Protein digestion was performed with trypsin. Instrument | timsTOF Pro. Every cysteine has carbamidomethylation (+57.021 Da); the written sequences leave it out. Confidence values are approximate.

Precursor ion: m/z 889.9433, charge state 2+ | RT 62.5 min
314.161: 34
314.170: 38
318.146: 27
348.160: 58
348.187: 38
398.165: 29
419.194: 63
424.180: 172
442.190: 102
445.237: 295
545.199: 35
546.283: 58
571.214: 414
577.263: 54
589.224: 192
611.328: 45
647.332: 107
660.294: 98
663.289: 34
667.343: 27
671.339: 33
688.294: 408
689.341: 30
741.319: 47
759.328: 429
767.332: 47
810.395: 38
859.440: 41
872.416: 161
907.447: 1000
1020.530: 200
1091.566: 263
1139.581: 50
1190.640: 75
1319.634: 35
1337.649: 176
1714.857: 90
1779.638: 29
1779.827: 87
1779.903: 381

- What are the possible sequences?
  1. [Gln->pyro-Glu]-QASATM[Oxidation]VALPYTTPSNK, fairly confident

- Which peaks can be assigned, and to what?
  {"M[Oxidation]VA internal": 318.146, "TM[Oxidation]V internal": 348.160, "y_3+": 348.187, "ATM[Oxidation]V internal": 419.194, "b_5-H2O+": 424.180, "b_5+": 442.190, "y_4+": 445.237, "y_5+": 546.283, "b_6-H2O+": 571.214, "b_6+": 589.224, "y_6+": 647.332, "a_7+": 660.294, "b_7+": 688.294, "b_8-H2O+": 741.319, "b_8+": 759.328, "y_7+": 810.395, "b_9+": 872.416, "y_8+": 907.447, "y_9+": 1020.530, "y_10+": 1091.566, "y_11+": 1190.640}